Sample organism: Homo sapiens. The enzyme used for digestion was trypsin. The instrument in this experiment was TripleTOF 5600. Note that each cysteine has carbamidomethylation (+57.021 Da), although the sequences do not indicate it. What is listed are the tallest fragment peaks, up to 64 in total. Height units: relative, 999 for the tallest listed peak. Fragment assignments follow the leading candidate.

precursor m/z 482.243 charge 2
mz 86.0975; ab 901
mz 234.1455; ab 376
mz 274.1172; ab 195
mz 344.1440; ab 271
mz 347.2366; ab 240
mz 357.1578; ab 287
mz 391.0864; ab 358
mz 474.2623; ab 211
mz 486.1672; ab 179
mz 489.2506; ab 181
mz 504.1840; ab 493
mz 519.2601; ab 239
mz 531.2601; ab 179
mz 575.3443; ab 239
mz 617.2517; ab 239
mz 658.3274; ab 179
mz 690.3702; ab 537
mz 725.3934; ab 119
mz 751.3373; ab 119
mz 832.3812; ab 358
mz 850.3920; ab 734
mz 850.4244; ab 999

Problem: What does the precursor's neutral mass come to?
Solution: Evaluating 2 × (m/z − 1.00728) gives 962.471 Da.

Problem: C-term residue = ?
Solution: Lysine, K.

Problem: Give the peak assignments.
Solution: {"234.1455": "y2 +SK", "575.3443": "y5 +DLI", "690.3702": "y6 +D", "850.3920": "y7 +C", "274.1172": "b2 +IC", "504.1840": "b4 +DD", "617.2517": "b5 +L", "832.3812": "y7-H2O", "486.1672": "b4-H2O", "344.1440": "int(DDL)", "86.0975": "imm L/I"}

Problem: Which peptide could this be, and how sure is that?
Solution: ICDDLISK, firm

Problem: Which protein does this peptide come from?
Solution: Transforming acidic coiled-coil-containing protein 3 (TACC3, Q9Y6A5), residues 827 to 834.

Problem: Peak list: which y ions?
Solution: y2, y5, y6 and y7.